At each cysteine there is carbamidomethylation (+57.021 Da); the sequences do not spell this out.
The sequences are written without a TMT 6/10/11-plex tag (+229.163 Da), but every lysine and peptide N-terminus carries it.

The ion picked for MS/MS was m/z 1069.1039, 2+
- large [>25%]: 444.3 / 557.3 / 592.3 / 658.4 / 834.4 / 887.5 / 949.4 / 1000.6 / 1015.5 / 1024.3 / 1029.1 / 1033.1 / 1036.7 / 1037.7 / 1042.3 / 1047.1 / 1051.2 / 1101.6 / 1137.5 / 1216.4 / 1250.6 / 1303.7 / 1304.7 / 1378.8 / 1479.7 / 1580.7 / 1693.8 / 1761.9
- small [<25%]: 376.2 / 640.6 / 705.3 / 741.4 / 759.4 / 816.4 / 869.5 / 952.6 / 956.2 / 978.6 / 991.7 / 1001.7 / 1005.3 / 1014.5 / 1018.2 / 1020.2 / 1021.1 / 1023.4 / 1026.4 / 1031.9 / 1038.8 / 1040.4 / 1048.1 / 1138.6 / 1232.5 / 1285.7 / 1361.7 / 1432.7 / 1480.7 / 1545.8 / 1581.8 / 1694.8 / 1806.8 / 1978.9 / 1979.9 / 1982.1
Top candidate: TILTTQLTSDELSEK (prob. 99%)
Calculated monoisotopic mass: 2136.1931 Da
Precursor error: +0.1 ppm
Matched intensity: 65%
Bond coverage: 13 of 14
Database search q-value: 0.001
Protein: Metaxin-2 (Mtx2, O88441)
Residues: 221-235
Peptide ends: one end was not made by the enzyme
Order not shown by the fragments: S13-E14
Marked peaks:
376.2: y1
444.3: b2
557.3: b3
592.3: y3
658.4: b4
705.3: y4
741.4: b5-H2O
759.4: b5
816.4: y5-H2O
834.4: y5
869.5: b6-H2O
887.5: b6
949.4: y6
1000.6: b7
1001.7: b7 13C
1036.7: y7
1037.7: y7 13C
1101.6: b8
1137.5: y8
1138.6: y8 13C
1250.6: y9
1285.7: b10-H2O
1303.7: b10
1304.7: b10 13C
1361.7: y10-NH3
1378.8: y10
1432.7: b11
1479.7: y11
1480.7: y11 13C
1545.8: b12
1580.7: y12
1581.8: y12 13C
1693.8: y13
1694.8: y13 13C
1761.9: b14
1806.8: y14

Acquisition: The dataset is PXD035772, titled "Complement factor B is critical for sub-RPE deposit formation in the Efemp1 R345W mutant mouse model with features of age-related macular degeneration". The biological source of the sample is Mus musculus. Enzymatic digestion was performed using trypsin. The instrument was Orbitrap Fusion Lumos, and the fragmentation method was CID. Fragment masses are of low resolution, good to about 0.5 m/z.